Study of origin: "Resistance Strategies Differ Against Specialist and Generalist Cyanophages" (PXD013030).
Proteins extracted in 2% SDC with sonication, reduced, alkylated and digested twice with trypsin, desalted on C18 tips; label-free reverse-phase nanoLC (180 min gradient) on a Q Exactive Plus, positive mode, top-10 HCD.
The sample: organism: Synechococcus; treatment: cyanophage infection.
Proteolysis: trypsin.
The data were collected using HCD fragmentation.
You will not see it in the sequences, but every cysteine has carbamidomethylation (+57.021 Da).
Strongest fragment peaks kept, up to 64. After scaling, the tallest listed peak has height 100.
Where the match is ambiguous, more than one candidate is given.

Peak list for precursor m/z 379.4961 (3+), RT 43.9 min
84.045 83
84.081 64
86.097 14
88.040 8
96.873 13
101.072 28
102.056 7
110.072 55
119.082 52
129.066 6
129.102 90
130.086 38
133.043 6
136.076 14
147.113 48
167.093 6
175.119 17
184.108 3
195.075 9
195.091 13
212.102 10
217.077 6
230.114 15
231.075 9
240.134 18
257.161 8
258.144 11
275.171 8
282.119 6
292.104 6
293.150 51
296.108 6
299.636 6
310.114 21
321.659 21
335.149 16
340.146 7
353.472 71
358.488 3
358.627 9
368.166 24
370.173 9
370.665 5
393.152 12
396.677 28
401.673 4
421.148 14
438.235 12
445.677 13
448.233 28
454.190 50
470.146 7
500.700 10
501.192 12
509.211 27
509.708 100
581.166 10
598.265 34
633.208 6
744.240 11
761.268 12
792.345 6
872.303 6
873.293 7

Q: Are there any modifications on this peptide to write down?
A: No, there is none to report.

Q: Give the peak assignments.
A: 147.113 (y1 +K), 275.171 (y2 +Q), 438.235 (y3 +Y), 598.265 (y4 +C), 299.636 (y4^2+), 368.166 (y5^2+ +H), 792.345 (y6 +G), 396.677 (y6^2+), 454.190 (y7^2+ +D), 230.114 (b2 +TQ), 129.102 (y1-18), 130.086 (y1-17), 257.161 (y2-18), 258.144 (y2-17), 445.677 (y7-17^2+), 509.211 (y8-18^2+), 509.708 (y8-17^2+), 212.102 (b2-18), 310.114 (int. DGH), 470.146 (int. DGHC), 84.045 (imm. Q-17), 84.081 (imm. K-17), 88.040 (imm. D), 101.072 (imm. Q), 110.072 (imm. H), 133.043 (imm. C(cam)), 136.076 (imm. Y)

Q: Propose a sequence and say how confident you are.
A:
* TQDGHCYQK, probability 0.90

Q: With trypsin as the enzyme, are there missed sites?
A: No site was missed.

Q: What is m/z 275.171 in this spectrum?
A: Identity of m/z 275.171: y2 - the last 2 residues (QK), charge 1+.

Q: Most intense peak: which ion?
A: m/z: 509.708 | Ion: y8-17^2+ | Description: the last 8 residues (QDGHCYQK), charge 2+ after loss of ammonia